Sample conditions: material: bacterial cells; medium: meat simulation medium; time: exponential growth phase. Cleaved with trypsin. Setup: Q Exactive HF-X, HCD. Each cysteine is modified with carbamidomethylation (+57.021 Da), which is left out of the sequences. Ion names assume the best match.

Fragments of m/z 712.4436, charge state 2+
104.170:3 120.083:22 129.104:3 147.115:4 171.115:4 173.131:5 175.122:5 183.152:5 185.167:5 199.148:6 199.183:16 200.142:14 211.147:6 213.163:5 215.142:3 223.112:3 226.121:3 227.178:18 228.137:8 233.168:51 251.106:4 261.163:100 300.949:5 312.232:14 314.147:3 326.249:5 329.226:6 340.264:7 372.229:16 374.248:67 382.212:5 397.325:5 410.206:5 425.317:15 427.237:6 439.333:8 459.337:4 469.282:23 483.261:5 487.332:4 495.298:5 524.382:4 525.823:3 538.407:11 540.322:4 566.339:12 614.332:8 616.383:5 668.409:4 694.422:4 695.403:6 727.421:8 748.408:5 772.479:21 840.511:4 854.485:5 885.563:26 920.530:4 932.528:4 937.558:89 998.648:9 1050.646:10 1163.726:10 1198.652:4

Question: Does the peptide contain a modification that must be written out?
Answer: No reportable modification.

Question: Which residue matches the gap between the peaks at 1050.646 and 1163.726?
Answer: Gap 113.080: leucine or isoleucine (L/I), residue mass 113.084.

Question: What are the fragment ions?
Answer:
120.08 imm(F)
129.10 y1-H2O
147.12 y1
183.15 internal LP-CO
199.18 internal IL-CO
200.14 internal LN-CO
211.15 internal LP
226.12 internal QP
227.18 internal IL
228.14 internal LN
233.17 a2
261.16 b2
340.26 internal ILL
372.23 y3
374.25 b3
459.34 a4
469.28 y8^2
483.26 y4-NH3
487.33 b4
525.82 y9^2
566.34 internal PLLNQ
614.33 y5
727.42 y6
840.51 y7
920.53 y8-NH3
937.56 y8
1050.65 y9
1163.73 y10

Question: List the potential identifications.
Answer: FILLPLLNQPQK
Assignment confidence: 98%

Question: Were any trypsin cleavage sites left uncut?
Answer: None present.

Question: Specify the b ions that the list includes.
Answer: b2, b3 and b4.